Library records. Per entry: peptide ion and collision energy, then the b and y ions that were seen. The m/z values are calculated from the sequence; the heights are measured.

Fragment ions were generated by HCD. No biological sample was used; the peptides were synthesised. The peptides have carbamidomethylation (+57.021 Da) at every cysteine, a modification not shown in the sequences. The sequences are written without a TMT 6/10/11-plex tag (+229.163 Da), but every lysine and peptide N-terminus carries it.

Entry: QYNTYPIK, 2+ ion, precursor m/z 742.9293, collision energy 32
586.413 100 y3+
358.229 47 b1+
376.276 44 y1+
899.446 38 b5+
736.383 31 b4+
749.476 21 y4+
635.335 19 b3+
1127.630 19 y7+
521.292 14 b2+
850.524 12 y5+
964.567 12 y6+
1109.583 10 b7+
489.360 4 y2+

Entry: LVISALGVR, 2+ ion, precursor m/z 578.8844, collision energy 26
814.515 100 y8+
343.254 80 b1+
175.119 74 y1+
883.581 55 b7+
715.446 51 y7+
982.650 51 b8+
442.323 44 b2+
826.560 39 b6+
555.407 27 b3+
602.362 27 y6+
713.476 24 b5+
642.439 10 b4+

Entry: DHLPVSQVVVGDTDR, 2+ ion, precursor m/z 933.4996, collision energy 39
482.256 100 b2+
1271.659 80 y12+
345.197 61 b1+
595.340 57 b3+
391.194 44 y3+
175.119 35 y1+
1521.802 11 y14+
1384.743 10 y13+
503.780 8 b7++
1075.538 8 y10+
563.242 6 y5+
761.379 6 y7+
860.447 6 y8+
791.461 5 b5+
553.314 4 b8++
692.393 4 b4+
1174.606 4 y11+
1204.689 4 b9+
290.146 3 y2+
506.221 3 y4+
662.310 3 y6+
988.506 3 y9+
1006.552 3 b7+
1105.620 3 b8+
1475.806 3 b12+
1303.757 2 b10+

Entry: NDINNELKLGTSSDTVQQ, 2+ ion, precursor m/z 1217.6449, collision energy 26
1144.610 100 b17++
980.523 81 b14++
1080.581 70 b16++
459.240 29 b2+
1031.047 20 b15++
922.411 15 y9+
929.453 13 b6+
1035.495 13 y10+
1042.537 12 b7+
275.135 11 y2+
1399.795 10 b8+
572.324 9 b3+
756.943 8 b9++
835.978 8 b11++
1512.879 7 b9+
344.213 6 b1+
800.410 6 b5+
923.010 6 b13++
686.367 5 b4+
785.454 5 b10++
879.494 5 b12++
1392.753 5 y11+
1505.837 5 y12+
475.251 4 y4+

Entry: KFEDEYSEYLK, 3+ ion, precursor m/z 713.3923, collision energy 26
489.787 100 b4++
743.877 64 b8++
635.840 49 b6++
554.308 48 b5++
376.276 39 y1+
825.409 35 b9++
652.423 34 y3+
679.356 34 b7++
489.360 33 y2+
868.498 22 y5+
432.273 18 b3++
1160.604 18 y7+
781.466 16 y4+
881.951 16 b10++
1031.561 9 y6+
294.218 6 b1++
367.752 4 b2++
326.715 2 y3++
1270.672 2 b6+
1486.747 2 b8+
1551.742 1 y10+

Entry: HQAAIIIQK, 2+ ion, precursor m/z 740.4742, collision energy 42
376.276 100 y1+
637.362 67 b4+
495.288 47 b2+
566.325 47 b3+
504.334 45 y2+
367.229 40 b1+
750.446 40 b5+
617.418 27 y3+
863.530 23 b6+
730.502 16 y4+
843.586 14 y5+
976.614 13 b7+
985.661 11 y7+
1104.673 11 b8+
914.624 10 y6+

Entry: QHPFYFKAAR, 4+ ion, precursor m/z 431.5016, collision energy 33
492.795 100 y6++
566.329 89 y7++
495.288 59 b2+
358.229 50 b1+
614.856 34 y8++
410.240 29 y8+++
411.263 24 y5++
175.119 9 y1+
248.147 6 b2++
337.729 6 y4++
120.081 4 Imm-F
317.193 3 y3+
370.208 3 b4++
296.674 2 b3++
469.604 2 b7+++
525.274 2 b6++
739.421 1 b8++